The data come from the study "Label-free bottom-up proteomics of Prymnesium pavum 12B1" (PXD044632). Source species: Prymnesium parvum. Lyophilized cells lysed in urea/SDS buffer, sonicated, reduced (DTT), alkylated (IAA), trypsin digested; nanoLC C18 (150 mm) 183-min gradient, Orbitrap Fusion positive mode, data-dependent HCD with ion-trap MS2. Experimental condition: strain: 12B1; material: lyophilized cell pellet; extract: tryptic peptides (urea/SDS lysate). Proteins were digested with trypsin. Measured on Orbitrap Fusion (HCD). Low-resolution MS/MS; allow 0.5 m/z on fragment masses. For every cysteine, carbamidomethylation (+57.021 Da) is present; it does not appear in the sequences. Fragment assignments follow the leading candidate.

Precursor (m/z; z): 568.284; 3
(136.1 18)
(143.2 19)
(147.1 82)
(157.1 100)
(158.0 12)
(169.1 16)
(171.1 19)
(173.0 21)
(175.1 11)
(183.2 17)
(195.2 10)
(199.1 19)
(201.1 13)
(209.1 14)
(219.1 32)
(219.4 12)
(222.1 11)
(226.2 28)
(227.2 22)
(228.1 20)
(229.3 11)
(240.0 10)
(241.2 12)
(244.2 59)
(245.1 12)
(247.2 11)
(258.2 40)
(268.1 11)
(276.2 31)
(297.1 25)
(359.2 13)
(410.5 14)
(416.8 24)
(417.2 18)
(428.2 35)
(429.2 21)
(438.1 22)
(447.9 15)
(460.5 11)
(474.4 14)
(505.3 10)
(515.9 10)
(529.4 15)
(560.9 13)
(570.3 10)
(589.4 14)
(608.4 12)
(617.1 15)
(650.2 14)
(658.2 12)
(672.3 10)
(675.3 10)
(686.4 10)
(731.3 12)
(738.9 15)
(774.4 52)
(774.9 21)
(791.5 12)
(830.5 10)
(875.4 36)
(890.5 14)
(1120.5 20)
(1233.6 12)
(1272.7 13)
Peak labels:
y(1)	147.1
y(2)	276.2
y(3)(2+)	195.2
y(4)	460.5
y(5)	589.4
y(6)(2+)	359.2
y(7)(2+)	416.8
y(8)(2+)	474.4
y(11)(2+)	617.1
b(2)	157.1
b(13)(2+)	658.2
y(2)-18	258.2
ID: GVADKIGDDDKEAIEK (confidence 99%)
PTMs: none
Elemental formula: C71H119N19O29
Monoisotopic mass: 1701.8421 Da
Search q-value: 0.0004
Protein match: Uncharacterized protein (AB1Y20_014575, A0AB34IES0)
Measured neutral mass: 1701.830 Da